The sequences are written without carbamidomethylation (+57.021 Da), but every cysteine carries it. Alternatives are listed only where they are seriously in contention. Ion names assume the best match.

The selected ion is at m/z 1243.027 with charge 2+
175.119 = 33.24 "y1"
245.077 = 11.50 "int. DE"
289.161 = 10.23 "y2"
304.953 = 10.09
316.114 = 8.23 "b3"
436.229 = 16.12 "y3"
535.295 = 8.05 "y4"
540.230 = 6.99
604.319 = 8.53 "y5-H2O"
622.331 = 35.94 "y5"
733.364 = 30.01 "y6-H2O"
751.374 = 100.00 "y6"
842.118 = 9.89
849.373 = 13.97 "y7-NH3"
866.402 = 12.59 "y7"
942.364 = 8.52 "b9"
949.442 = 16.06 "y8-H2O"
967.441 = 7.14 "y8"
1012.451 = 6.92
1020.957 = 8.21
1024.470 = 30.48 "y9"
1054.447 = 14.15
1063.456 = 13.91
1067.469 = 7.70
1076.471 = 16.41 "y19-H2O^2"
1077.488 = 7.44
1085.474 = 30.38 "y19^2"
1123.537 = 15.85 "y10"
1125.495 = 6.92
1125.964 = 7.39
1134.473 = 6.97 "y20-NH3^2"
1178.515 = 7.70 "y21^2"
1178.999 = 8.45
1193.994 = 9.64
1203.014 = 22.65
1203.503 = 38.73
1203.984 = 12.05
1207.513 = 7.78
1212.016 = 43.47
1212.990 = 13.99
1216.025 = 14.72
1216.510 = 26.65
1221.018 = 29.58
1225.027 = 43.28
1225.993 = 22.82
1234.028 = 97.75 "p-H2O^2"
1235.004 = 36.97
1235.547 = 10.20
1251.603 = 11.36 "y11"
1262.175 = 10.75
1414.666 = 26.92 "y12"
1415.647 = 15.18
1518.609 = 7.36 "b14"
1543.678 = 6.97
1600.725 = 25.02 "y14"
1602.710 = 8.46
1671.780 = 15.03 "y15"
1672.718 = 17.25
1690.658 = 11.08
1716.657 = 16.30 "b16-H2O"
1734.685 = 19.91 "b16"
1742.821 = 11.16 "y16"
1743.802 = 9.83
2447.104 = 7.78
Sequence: EADELFAAGEYQVGTDESVFNR plus a calcium ion in place of two protons (+37.947 Da), site not determined
Estimated probability: 90%

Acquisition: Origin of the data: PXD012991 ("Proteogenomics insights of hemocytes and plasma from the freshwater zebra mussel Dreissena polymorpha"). Species: Dreissena polymorpha. Proteins run briefly into SDS-PAGE, excised as a single band, trypsin digested; peptides analysed by LC-MS/MS on a Q Exactive HF. Digestion: trypsin.